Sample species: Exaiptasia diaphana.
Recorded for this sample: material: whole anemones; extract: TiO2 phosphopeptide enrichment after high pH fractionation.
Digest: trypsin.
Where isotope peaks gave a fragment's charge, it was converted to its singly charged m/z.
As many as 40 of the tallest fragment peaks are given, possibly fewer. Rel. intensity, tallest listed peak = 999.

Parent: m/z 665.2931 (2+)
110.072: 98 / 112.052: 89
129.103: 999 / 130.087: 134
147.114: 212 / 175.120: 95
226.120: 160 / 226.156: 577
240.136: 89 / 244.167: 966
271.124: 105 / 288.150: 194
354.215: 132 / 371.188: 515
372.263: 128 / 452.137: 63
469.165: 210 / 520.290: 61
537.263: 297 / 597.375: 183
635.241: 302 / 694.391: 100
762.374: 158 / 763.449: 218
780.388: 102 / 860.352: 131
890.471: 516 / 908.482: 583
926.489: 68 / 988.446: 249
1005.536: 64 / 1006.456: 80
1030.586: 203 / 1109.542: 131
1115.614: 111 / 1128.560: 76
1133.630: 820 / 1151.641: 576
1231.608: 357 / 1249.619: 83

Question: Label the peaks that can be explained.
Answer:
  147.114 y1
  244.167 y2
  372.263 y3
  597.375 y5
  288.150 b2
  469.165 b3
  129.103 y1-H2O
  130.087 y1-NH3
  226.156 y2-H2O
  763.449 y7-H3PO4
  271.124 b2-NH3
  371.188 b3-H3PO4
  452.137 b3-NH3
  635.241 b5-H3PO4
  860.352 b7-H3PO4
  988.446 b8-H3PO4
  354.215 internal-PQK

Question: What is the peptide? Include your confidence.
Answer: MRT[+79.9663]PS[+79.9663]PQKPK
Reliability: confident

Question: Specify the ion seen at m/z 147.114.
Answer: m/z 147.114 is labelled y1, which refers to the last residue (K), charge 1+.

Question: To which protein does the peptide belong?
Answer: Cilia- and flagella-associated protein 126 (A0A913Y148), residues 100 to 109.

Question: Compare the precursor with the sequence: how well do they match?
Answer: The error is +0.2 ppm, given a calculated m/z of 665.2929.

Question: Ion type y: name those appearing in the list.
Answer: y1, y2, y3 and y5.